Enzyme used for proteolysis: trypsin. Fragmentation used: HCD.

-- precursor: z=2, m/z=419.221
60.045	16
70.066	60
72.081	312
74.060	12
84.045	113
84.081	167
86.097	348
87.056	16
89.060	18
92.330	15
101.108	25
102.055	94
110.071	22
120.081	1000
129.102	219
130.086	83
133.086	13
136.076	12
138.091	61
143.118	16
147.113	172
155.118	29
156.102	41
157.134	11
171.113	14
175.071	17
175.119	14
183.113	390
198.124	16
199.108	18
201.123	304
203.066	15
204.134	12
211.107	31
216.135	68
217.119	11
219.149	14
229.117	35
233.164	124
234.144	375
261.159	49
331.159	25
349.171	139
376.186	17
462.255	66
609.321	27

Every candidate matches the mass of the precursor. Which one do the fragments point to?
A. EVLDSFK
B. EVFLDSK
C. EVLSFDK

Option: B; peptide: EVFLDSK. The number of matched b and y ions is 3 for A, 7 for B and 3 for C.

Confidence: high
What each peak is: 147.113 (y1); 234.144 (y2); 349.171 (y3); 462.255 (y4); 609.321 (y5); 229.117 (b2); 376.186 (b3); 129.102 (y1-H2O); 130.086 (y1-NH3); 216.135 (y2-H2O); 217.119 (y2-NH3); 331.159 (y3-H2O); 211.107 (b2-H2O); 102.055 (a1); 201.123 (a2); 175.071 (internal-DS-CO); 203.066 (internal-DS); 233.164 (internal-FL-CO); 261.159 (internal-FL); 60.045 (imm S); 72.081 (imm V); 84.045 (imm E-H2O); 84.081 (imm K-NH3); 86.097 (imm L/I); 101.108 (imm K); 120.081 (imm F)